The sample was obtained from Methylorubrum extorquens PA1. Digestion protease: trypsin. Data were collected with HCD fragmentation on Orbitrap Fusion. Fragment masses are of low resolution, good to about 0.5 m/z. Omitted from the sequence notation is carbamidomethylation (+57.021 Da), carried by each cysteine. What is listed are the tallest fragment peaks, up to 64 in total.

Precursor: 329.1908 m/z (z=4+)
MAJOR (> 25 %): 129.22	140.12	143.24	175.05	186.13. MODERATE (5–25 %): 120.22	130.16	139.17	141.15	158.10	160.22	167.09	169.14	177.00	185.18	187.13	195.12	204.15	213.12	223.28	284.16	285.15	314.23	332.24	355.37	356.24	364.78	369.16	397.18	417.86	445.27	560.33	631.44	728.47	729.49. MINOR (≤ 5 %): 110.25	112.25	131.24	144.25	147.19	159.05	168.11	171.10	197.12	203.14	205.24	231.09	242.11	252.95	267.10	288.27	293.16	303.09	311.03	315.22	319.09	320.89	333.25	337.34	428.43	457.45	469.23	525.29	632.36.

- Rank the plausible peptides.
  ETGIGKPADLKGK
Assignment confidence: 0.99

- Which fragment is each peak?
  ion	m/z
y1-H2O	129.22
y1	147.19
y2-H2O	186.13
a2	203.14
y2	204.15
b2-H2O	213.12
y4(2+)	223.28
b2	231.09
b3	288.27
y3-H2O	314.23
y3	332.24
y7(2+)	364.78
y4	445.27
y5	560.33
y6	631.44
y6+i	632.36
y7	728.47
y7+i	729.49

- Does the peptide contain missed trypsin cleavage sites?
  1 in total, after K11.

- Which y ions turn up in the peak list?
  y1, y2, y3, y4, y5, y6 and y7.